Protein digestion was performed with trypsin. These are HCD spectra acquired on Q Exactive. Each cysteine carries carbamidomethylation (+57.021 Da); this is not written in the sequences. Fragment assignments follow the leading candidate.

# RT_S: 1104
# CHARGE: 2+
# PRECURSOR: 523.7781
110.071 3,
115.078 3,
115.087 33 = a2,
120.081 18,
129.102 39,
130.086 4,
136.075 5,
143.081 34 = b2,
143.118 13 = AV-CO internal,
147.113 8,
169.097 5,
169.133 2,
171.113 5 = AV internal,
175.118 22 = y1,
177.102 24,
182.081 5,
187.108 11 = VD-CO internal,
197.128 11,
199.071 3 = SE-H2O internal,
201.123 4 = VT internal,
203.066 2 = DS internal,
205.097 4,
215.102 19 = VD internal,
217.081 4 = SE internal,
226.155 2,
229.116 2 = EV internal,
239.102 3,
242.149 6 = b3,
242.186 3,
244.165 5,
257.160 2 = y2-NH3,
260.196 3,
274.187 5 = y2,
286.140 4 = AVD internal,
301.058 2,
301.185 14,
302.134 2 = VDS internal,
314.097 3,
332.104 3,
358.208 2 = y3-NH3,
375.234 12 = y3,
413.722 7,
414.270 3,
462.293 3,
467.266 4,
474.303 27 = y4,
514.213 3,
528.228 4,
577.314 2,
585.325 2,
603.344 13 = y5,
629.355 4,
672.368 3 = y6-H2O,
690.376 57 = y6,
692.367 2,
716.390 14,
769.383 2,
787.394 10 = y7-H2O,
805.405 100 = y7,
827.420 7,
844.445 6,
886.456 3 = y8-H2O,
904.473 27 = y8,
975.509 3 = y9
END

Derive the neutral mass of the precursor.
1045.542 Da. Working: subtract the proton mass 1.00728 from the m/z, then multiply by 2.

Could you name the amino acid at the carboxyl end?
Residue: arginine (R).

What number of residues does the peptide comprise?
It has 10 residues.

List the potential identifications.
AAVDSEVTVR
Match confidence: 0.99

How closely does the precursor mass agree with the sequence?
m/z calculated: 523.7775. Resulting error: +1.2 ppm.